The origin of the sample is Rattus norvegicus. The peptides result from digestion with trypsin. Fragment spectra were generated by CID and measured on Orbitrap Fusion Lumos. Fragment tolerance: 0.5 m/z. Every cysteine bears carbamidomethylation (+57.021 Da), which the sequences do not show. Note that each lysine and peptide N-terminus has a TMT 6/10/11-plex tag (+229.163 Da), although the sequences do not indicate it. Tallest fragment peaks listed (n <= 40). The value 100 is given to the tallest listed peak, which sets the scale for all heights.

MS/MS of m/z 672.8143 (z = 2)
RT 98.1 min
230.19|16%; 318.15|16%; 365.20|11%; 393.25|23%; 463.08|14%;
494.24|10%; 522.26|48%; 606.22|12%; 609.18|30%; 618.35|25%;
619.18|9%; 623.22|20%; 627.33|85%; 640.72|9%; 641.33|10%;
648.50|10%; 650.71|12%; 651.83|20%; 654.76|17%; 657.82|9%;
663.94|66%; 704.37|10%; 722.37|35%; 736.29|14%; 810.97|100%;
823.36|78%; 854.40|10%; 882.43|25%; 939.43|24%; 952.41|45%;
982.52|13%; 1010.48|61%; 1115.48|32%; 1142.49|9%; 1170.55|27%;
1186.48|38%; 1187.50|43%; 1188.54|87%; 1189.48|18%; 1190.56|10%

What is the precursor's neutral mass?
M = (m/z − 1.00728) × 2 = 1343.614 Da.

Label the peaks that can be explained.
[(318.15, "y2-NH3"), (365.20, "a1"), (393.25, "b1"), (463.08, "y4"), (494.24, "a2"), (522.26, "b2"), (606.22, "y5-NH3"), (609.18, "b3"), (623.22, "y5"), (663.94, "precursor-H2O^2"), (704.37, "b4-H2O"), (722.37, "b4"), (736.29, "y6"), (823.36, "y7"), (854.40, "a5"), (882.43, "b5"), (939.43, "b6"), (952.41, "y8"), (982.52, "a7"), (1010.48, "b7"), (1142.49, "a8"), (1170.55, "b8")]

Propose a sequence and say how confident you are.
YESLCGACR
Confidence: very strong, 99%
Competing matches: none close